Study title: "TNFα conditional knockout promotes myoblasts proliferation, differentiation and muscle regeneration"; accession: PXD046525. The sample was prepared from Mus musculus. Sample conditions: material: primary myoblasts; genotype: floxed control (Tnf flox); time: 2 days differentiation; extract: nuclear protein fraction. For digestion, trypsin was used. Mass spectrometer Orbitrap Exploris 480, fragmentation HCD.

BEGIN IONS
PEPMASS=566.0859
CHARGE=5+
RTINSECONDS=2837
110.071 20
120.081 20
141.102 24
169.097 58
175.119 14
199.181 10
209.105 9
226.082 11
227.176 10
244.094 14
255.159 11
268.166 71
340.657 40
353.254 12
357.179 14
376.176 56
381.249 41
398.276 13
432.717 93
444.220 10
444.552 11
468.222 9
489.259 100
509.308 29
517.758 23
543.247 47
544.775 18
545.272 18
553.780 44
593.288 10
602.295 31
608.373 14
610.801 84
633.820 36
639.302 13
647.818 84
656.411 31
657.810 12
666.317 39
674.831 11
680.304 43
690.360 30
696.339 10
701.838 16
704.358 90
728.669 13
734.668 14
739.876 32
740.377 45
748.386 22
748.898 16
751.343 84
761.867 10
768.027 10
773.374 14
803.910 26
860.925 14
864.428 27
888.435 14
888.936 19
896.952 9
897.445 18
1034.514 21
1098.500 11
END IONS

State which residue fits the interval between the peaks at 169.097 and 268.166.
Observed 99.069, residue mass 99.068, matched to valine (V).

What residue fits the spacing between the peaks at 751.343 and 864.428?
The step is 113.085; leucine or isoleucine (L/I) has residue mass 113.084 and matches it.

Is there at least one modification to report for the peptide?
Yes. To report: carbamidomethylation on C8 and carbamidomethylation on C21.

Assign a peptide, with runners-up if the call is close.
{"PAVLQVEC(+57.02)HPYLAQNELIAHC(+57.02)HAR": 0.99}

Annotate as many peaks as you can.
175.119 [y1]; 543.247 [y4]; 680.304 [y5]; 340.657 [y5(2+)]; 751.343 [y6]; 376.176 [y6(2+)]; 864.428 [y7]; 432.717 [y7(2+)]; 489.259 [y8(2+)]; 553.780 [y9(2+)]; 610.801 [y10(2+)]; 674.831 [y11(2+)]; 896.952 [y15(2+)]; 773.374 [y19(3+)]; 169.097 [b2]; 268.166 [b3]; 381.249 [b4]; 509.308 [b5]; 608.373 [b6]; 897.445 [b8]; 1034.514 [b9]; 517.758 [b9(2+)]; 647.818 [b11(2+)]; 704.358 [b12(2+)]; 739.876 [b13(2+)]; 803.910 [b14(2+)]; 860.925 [b15(2+)]; 544.775 [y9-18(2+)]; 545.272 [y9-17(2+)]; 666.317 [y11-17(2+)]; 701.838 [y12-17(2+)]; 888.435 [y15-17(2+)]; 639.302 [b11-17(2+)]; 141.102 [a2]; 353.254 [a4]; 199.181 [internal-LI-28]; 209.105 [internal-AH]; 226.082 [internal-NE-18]; 227.176 [internal-LI]; 244.094 [internal-NE]; 357.179 [internal-QVE]; 110.071 [immonium H]; 740.377 [b13(2+) isotope]; 888.936 [y15-17(2+) isotope]

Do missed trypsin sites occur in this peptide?
Missed cleavages: none.

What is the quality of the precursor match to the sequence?
theoretical_mz=566.0844; error=+2.7 ppm.

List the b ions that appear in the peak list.
b2, b3, b4, b5, b6, b8, b9, b11, b12, b13, b14 and b15.